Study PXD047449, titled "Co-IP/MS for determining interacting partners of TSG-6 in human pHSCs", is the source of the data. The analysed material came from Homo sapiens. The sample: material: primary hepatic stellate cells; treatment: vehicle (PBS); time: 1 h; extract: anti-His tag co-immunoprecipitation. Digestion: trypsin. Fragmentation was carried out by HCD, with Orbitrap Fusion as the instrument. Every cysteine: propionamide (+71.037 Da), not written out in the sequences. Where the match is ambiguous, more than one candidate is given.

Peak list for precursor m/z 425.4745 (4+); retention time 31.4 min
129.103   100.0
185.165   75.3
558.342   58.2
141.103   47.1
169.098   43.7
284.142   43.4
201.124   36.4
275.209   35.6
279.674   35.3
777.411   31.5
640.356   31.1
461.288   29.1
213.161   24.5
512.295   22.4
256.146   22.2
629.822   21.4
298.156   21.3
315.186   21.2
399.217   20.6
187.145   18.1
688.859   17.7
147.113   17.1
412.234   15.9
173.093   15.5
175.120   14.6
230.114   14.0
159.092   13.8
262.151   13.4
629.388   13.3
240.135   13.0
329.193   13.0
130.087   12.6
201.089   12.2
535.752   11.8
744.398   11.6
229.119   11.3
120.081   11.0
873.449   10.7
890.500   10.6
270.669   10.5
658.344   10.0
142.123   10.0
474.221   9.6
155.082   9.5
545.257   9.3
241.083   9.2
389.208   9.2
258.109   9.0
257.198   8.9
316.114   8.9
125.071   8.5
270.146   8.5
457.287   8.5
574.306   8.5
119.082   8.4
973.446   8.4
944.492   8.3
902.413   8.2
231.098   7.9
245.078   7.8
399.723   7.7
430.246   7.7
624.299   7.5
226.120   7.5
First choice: not identified